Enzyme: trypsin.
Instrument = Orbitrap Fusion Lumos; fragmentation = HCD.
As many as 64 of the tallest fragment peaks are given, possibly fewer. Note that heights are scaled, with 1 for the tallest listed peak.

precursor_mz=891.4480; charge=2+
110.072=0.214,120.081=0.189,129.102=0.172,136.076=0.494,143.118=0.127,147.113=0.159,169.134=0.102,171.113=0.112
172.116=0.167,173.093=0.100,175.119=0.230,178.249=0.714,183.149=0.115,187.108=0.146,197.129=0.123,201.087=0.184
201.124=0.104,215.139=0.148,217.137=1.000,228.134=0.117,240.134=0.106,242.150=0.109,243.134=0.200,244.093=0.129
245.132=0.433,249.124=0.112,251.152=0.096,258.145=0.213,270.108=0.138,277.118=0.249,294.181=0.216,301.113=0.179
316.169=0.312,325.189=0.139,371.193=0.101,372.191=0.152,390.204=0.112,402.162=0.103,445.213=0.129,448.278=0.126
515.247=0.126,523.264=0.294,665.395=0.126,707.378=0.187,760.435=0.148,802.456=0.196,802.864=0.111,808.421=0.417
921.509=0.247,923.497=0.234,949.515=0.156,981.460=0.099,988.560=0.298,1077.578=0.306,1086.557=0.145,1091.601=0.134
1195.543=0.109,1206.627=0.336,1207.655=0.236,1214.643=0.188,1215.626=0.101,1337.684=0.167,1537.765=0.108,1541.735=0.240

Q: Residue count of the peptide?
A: It has 16 residues.

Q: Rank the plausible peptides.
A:
  MIAEMN(deam)GLITGNEIFK (secure)

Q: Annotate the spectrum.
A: imm(F) = 120.081; y1-H2O+ = 129.102; y1+ = 147.113; a2+ = 217.137; b2+ = 245.132; y2+ = 294.181; int. GNE = 301.113; b3+ = 316.169; int. EIF-H2O = 372.191; int. EIF = 390.204; int. TGNE = 402.162; b4+ = 445.213; y6+ = 707.378; y7+ = 808.421; y8+ = 921.509; y10+ = 1091.601; y11+ = 1206.627; y12+ = 1337.684; y14+ = 1537.765

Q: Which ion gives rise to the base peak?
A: The identity of the m/z 217.137 peak is a2+: the first 2 residues (MI), charge 1+, minus CO.

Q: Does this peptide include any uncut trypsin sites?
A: No site was missed.

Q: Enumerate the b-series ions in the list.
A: b2, b3 and b4.